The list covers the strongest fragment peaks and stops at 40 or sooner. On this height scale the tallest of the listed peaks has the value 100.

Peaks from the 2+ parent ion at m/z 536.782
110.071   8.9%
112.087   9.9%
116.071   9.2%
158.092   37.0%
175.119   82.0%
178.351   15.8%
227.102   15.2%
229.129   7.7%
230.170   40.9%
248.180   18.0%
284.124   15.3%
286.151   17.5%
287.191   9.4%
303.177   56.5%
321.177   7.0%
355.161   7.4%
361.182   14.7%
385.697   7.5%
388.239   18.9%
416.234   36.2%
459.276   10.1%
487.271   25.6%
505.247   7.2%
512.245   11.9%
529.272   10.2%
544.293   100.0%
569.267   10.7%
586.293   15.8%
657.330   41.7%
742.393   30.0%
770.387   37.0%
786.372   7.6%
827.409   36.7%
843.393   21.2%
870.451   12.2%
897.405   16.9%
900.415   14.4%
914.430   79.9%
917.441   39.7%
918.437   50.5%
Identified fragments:
| m/z | ion |
|---|---|
| 112.087 | immonium R-17 |
| 158.092 | y1-17 |
| 175.119 | y1 |
| 227.102 | internal PE |
| 230.170 | intact tag |
| 284.124 | internal EGP |
| 286.151 | y2-17 |
| 287.191 | b1 |
| 303.177 | y2 |
| 355.161 | internal PEQ |
| 459.276 | a3 |
| 487.271 | b3 |
| 512.245 | y4-17 |
| 529.272 | y4 |
| 544.293 | b4 |
| 569.267 | y5-17 |
| 586.293 | y5 |
| 742.393 | a6 |
| 770.387 | b6 |
| 786.372 | y7 |
Candidate: [TMT6plex]-GAEGPEQR
Certainty: 0.85
Next best: [TMT6plex]-GEAGPEQR - 0.10
Two adjacent residues could be the other way round.
Modified residues: a TMT 6/10/11-plex tag on the N-terminus; Chemical formula: C41[13C]4H74N13[15N]O16; Theoretical neutral mass: 1071.5512 Da; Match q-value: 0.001; Protein match: Uncharacterized protein (Rb1cc1, Q8BT47); Residues: 31-38

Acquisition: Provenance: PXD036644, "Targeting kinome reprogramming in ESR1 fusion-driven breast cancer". The study's record names Homo sapiens and Mus musculus. Sample conditions: material: patient-derived xenograft tumor; clinical group: ER-positive breast cancer; fraction: 04. Digested with trypsin. The instrument in this experiment was LTQ Orbitrap; ions were fragmented by HCD.